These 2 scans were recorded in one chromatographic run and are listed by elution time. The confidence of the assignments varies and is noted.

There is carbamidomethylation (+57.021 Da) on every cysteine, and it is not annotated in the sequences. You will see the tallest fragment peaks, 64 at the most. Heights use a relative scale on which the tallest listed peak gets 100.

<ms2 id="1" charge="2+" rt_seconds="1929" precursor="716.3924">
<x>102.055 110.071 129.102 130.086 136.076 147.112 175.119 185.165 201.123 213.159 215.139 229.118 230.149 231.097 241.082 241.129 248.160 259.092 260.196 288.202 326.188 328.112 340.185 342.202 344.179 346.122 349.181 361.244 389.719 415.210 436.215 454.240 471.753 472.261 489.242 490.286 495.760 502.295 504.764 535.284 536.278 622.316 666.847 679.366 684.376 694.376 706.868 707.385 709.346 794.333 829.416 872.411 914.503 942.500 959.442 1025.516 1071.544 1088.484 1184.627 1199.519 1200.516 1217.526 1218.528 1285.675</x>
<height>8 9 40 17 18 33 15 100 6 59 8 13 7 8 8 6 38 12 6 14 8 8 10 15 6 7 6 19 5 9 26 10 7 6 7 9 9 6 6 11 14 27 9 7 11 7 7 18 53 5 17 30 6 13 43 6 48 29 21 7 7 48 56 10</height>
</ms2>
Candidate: TRLSQENIELTK (confidence 90%)
Molecular formula: C60H106N18O22 | Share of listed intensity explained: 32%
Ion assignments: [(147.11, "y1"), (248.16, "y2"), (361.24, "y3"), (490.29, "y4"), (829.42, "b7"), (415.21, "b7^2"), (942.50, "b8"), (471.75, "b8^2"), (1071.54, "b9"), (536.28, "b9^2"), (1184.63, "b10"), (1285.68, "b11"), (129.10, "y1-18"), (130.09, "y1-17"), (230.15, "y2-18"), (241.13, "b2-17"), (349.18, "b6-18^2"), (914.50, "a8"), (707.39, "prec-18^2"), (344.18, "internal ELT"), (102.06, "Imm-E")]
Apparently also in the isolation window: LVEESYSSVSSSR, charge 2, m/z 715.34; its peaks: y1 175.12, b2 213.16, b3 342.20, y4 436.22, y5 535.28, y6 622.32, y7 709.35, y8 872.41, y9 959.44, y10 1088.48, y11 1217.53

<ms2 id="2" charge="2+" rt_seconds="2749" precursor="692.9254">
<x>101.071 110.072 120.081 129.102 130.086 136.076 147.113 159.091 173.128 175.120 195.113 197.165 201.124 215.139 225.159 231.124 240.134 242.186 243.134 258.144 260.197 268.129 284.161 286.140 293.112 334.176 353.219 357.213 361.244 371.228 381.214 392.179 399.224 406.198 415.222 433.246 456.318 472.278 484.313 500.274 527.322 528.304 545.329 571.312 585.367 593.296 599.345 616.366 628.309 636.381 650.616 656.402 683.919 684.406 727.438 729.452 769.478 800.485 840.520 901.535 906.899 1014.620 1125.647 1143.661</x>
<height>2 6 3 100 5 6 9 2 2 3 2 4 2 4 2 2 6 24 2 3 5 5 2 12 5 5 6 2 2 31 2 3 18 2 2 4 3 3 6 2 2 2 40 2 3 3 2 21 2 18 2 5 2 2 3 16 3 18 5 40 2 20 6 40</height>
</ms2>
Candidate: EITALAPSTIKIK (confidence 50%); or anything else (confidence 50%)
Ion assignments: [(147.11, "y1"), (260.20, "y2"), (243.13, "b2"), (415.22, "b4"), (528.30, "b5"), (599.35, "b6"), (1125.65, "b11"), (129.10, "y1-18"), (130.09, "y1-17"), (242.19, "y2-18"), (769.48, "y7-17"), (840.52, "y8-17"), (215.14, "a2"), (683.92, "prec-18^2"), (684.41, "prec-17^2")]

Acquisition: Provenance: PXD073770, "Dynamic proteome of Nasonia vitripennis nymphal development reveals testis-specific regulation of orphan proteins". Source species: Nasonia vitripennis. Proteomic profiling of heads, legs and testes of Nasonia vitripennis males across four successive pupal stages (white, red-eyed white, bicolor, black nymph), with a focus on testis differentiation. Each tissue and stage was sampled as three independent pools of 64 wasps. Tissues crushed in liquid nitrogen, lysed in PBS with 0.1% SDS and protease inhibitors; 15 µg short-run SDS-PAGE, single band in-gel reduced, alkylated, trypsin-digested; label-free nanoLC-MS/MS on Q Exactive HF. Enzymatic digestion was performed using trypsin. Source instrument: Q Exactive HF.